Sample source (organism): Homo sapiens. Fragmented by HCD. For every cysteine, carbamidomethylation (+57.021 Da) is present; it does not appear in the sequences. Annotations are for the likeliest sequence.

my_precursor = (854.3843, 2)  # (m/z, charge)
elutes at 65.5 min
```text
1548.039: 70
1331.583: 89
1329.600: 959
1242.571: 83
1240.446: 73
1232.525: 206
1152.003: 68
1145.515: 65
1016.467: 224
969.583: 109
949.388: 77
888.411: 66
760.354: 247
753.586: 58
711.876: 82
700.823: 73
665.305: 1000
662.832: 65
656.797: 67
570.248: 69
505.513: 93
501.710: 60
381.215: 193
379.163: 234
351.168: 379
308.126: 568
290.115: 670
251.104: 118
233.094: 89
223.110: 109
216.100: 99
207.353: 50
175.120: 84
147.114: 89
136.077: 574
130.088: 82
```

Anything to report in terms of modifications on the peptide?
No, there is none to report.

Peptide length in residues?
15 residues in total.

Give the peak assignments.
130.09 -> y1-NH3, 136.08 -> imm. Y, 147.11 -> y1, 216.10 -> internal SGA, 223.11 -> a2, 233.09 -> b2-H2O, 251.10 -> b2, 290.12 -> b3-H2O, 308.13 -> b3, 351.17 -> a4, 379.16 -> b4, 381.22 -> y3, 656.80 -> y11-NH3++, 665.31 -> y11++, 700.82 -> y12++, 760.35 -> y6, 888.41 -> y7, 1016.47 -> y8, 1145.52 -> y9, 1329.60 -> y11

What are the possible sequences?
1. YSGAPSEQQTYDYAK	0.99

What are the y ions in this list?
y1, y3, y6, y7, y8, y9, y11 and y12.

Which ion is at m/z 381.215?
m/z 381.215 is assigned as y3, that is, the last 3 residues (YAK), charge 1+.